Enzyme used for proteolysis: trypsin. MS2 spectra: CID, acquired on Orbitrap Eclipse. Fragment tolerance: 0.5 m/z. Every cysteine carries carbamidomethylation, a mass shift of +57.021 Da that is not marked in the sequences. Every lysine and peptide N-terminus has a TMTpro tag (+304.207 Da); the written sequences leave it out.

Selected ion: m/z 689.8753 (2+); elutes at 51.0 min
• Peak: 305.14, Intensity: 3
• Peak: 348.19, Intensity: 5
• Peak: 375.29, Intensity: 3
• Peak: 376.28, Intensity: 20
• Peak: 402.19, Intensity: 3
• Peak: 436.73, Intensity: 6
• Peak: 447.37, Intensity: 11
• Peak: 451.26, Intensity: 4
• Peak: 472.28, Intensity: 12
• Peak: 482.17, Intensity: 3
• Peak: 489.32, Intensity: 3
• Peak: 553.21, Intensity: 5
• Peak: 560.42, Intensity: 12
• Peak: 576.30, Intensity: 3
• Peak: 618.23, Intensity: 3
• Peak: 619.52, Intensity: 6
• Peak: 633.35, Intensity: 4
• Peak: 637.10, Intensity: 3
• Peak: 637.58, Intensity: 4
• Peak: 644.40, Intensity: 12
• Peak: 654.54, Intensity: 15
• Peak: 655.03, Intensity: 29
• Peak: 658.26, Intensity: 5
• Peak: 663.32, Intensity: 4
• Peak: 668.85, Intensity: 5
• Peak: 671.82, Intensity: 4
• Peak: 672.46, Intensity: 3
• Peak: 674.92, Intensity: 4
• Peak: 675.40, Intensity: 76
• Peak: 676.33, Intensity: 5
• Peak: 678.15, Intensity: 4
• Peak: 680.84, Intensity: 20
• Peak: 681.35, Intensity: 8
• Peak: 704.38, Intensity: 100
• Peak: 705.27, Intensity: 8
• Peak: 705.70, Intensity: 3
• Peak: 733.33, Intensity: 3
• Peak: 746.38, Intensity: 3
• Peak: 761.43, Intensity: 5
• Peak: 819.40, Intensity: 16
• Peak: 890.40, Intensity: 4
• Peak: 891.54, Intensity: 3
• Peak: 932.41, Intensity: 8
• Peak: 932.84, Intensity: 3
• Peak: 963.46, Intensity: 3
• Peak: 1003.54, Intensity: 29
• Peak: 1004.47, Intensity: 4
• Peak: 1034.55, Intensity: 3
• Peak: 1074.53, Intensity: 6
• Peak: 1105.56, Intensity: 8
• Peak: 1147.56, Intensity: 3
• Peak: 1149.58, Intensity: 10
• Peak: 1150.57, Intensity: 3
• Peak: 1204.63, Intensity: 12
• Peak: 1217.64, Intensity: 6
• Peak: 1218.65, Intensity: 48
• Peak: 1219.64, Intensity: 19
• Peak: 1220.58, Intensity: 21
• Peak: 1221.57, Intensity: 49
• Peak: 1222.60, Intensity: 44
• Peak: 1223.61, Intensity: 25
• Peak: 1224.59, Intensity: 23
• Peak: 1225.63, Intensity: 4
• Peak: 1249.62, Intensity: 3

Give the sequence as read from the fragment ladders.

The neutral mass calculated from the precursor m/z 689.8753 and charge 2+ is 1377.736 Da.

y series, read from the C-terminus, starting from water plus a proton (19.018):
y? 576.30: +557.28 = a gap that this step does not resolve
y? 633.35: +57.05 = G
y? 704.38: +71.03 = A
y? 819.40: +115.02 = D
y? 932.41: +113.01 = L/I
y? 1003.54: +71.13 = A
The last y ion falls 375.20 short of MH+, which corresponds to A with the terminal +304.21

With a proton (1.007) as the starting point, the b ladder from the N-terminus reads:
b1 376.28: +375.27 = A with the terminal +304.21
b2 447.37: +71.09 = A
b3 560.42: +113.05 = L/I
b4 675.40: +114.98 = D
b5 746.38: +70.98 = A
b7 963.46: +217.08 = maybe C(+57.02) + G; order not shown
b8 1034.55: +71.09 = A
b9 1105.56: +71.01 = A
b10 1204.63: +99.07 = V
The last b ion falls 156.10 short of MH+ minus water, which corresponds to R

b 963.46 plus y 576.30 differs from the neutral mass plus two protons by 160.01 = C(+57.02)

The spectrum is assigned to AAIDAGCAAVR, calculated mass 1377.736 Da. The ladders do not distinguish L from I.

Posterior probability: 99%
Ions assigned: a1 (348.19) | b1 (376.28) | b2 (447.37) | b3 (560.42) | y5 (576.30) | y6 (633.35) | b4 (675.40) | b4 M+1 (676.33) | p-H2O^2+ (680.84) | y7 (704.38) | y7 M+1 (705.27) | b5 (746.38) | y8 (819.40) | y9 (932.41) | b7 (963.46) | y10 (1003.54) | y10 M+1 (1004.47) | b8 (1034.55) | b9 (1105.56) | b10 (1204.63)